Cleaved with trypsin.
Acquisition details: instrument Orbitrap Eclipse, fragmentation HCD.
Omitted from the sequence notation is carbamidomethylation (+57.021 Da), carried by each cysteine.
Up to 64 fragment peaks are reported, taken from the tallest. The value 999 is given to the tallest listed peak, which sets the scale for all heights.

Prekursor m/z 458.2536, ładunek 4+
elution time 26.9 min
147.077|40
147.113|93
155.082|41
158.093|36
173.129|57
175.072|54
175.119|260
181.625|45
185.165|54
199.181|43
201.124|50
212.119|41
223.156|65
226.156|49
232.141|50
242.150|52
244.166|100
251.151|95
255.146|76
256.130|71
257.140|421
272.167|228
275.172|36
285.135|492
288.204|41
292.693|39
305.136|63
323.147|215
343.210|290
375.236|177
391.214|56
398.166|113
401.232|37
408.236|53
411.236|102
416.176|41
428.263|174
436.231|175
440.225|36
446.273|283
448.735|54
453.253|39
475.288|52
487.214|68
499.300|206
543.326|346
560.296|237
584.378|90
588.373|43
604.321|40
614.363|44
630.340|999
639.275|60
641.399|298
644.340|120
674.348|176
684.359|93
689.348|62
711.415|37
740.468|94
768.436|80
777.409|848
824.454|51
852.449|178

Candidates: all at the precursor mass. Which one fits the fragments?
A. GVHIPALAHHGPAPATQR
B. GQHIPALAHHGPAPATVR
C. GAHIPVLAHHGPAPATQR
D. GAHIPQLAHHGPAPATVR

B.

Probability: 99%
Assignments:
175.12 → y(1)
375.24 → y(3)
446.27 → y(4)
543.33 → y(5)
272.17 → y(5)^2
614.36 → y(6)
711.42 → y(7)
768.44 → y(8)
453.25 → y(9)^2
323.15 → b(3)
436.23 → b(4)
604.32 → b(6)
560.30 → b(11)^2
644.34 → b(13)^2
428.26 → y(4)-H2O
305.14 → b(3)-H2O
684.36 → b(14)-NH3^2
158.09 → a(2)
408.24 → a(4)
Probably co-isolated: HFMAPGVR (2+), giving b(2) 285.14, b(3) 416.18, b(4) 487.21, y(5) 499.30, y(6) 630.34, y(7) 777.41